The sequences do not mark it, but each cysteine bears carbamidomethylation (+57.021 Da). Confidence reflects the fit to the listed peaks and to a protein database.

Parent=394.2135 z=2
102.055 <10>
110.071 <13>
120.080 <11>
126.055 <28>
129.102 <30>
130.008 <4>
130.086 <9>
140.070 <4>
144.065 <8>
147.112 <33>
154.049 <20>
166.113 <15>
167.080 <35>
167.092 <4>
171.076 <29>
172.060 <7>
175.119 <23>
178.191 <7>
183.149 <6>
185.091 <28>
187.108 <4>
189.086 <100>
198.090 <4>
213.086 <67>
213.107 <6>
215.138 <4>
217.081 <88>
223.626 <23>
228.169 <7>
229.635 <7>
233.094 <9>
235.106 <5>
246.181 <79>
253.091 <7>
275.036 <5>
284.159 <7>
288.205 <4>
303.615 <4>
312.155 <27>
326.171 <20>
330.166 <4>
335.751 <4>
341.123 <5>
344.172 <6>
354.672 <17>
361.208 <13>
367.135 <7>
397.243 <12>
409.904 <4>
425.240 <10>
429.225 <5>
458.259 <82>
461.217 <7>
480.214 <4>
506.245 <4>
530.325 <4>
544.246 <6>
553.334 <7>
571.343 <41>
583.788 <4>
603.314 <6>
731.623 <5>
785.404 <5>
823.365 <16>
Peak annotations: Imm-E at 102.055, y1-H2O at 129.102, y1-NH3 at 130.086, y1 at 147.112, int(PD-CO) at 185.091, a2 at 189.086, int(PD) at 213.086, b2 at 217.081, y2-H2O at 228.169, y4++ at 229.635, y2 at 246.181, b3-H2O at 312.155, int(LPD) at 326.171, b3 at 330.166, y3 at 361.208, int(LPDV) at 425.240, y4 at 458.259, y5-H2O at 553.334, y5 at 571.343
Ranking:
1. SELPDVK, probability 0.95
Modified residues: none
Calculated monoisotopic mass: 786.4123 Da
Mass error: +0.1 ppm
Matched intensity: 61%
Bonds covered: 5 of 6
Precursor neutral mass: 786.412 Da
Stretches of unproven order: S1-E2

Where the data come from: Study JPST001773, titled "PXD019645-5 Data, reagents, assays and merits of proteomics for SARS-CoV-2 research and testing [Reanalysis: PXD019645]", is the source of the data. Digest: trypsin. Spectrometer: Orbitrap Fusion Lumos.